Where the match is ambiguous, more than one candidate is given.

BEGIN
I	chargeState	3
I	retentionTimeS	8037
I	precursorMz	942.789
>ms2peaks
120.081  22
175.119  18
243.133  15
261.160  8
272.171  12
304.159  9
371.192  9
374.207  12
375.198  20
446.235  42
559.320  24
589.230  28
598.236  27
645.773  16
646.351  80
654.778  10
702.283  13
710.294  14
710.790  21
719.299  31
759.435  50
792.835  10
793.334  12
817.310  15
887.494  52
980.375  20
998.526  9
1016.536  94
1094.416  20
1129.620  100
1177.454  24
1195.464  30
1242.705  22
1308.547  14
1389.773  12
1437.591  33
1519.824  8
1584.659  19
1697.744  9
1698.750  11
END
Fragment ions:
imm. F 120.081
y1+ 175.119
int LE 243.133
int FI 261.160
y2+ 304.159
int IEQ 371.192
y3+ 375.198
y4+ 446.235
y5+ 559.320
b10-H2O++ 589.230
b10++ 598.236
b11-H2O++ 645.773
y6+ 646.351
b11++ 654.778
b6+ 702.283
b12-H2O++ 710.294
b12-NH3++ 710.790
b12++ 719.299
y7+ 759.435
b13++ 792.835
b13++ iso1 793.334
b7+ 817.310
y8+ 887.494
b8+ 980.375
y9-H2O+ 998.526
y9+ 1016.536
b9+ 1094.416
y10+ 1129.620
b10-H2O+ 1177.454
b10+ 1195.464
y11+ 1242.705
b11+ 1308.547
y12+ 1389.773
b12+ 1437.591
b13+ 1584.659
b14+ 1697.744
b14+ iso1 1698.750
Assignment: DSQSHFDYNTLEFIIEQLSIAAER (confidence 99%)
Bond coverage: 18 of 23
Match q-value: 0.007
Protein's organism: Saccharomyces cerevisiae
Peptide ends: one end was not made by the enzyme

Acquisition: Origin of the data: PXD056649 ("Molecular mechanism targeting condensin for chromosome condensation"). The analysed material came from Saccharomyces cerevisiae. The sample: material: recombinant Sgo1 (350-590) with Ycg1 (6-932, delta 499-555)-Brn1 (384-529); treatment: BS3 crosslinking; extract: gel band, trypsin digest. Cleavage enzyme: trypsin. Data acquired on Orbitrap Fusion Lumos.